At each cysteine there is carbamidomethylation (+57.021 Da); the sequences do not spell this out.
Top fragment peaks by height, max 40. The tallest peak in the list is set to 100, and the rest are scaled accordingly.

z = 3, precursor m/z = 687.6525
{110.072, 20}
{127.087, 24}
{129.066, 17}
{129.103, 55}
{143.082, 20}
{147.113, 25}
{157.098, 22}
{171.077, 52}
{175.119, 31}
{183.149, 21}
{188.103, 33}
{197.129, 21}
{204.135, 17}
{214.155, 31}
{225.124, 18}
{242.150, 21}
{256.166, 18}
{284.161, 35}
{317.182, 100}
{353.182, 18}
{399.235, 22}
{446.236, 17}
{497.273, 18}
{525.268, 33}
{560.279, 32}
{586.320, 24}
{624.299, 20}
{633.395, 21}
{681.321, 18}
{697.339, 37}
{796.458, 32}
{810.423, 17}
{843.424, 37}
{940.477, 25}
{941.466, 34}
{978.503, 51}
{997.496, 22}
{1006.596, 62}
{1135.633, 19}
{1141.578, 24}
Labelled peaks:
175.12,y(1) +R
446.24,y(4) +SPS
560.28,y(5) +N
697.34,y(6) +H
810.42,y(7) +L
941.47,y(8) +M
1141.58,y(10) +SL
157.10,b(2) +VG
129.10,a(2)
110.07,H immonium
First choice: VGECSCQVSLMLHNSPSR
Posterior probability: 90%
Could also be: none
Modifications: only the fixed ones
Elemental formula: C82H137N27O29S3
Error: +5.8 ppm
Explained intensity: 25%
Neutral mass: 2059.936 Da
Order not shown by the fragments: V1-G2, E3-V8, S9-L10, S15-S17

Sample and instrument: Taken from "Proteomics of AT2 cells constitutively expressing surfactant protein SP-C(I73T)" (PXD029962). Taxon: Mus musculus. Recorded for this sample: strain: C57BL/6J; material: isolated lung alveolar type 2 cells; genotype: Sftpc I73T knock-in with Emc3 deletion in AT2 cells (I73T/CreERT;Emc3 flox/flox). The protein sample was treated with trypsin for digestion. Precursors were fragmented using HCD; instrument: Q Exactive HF.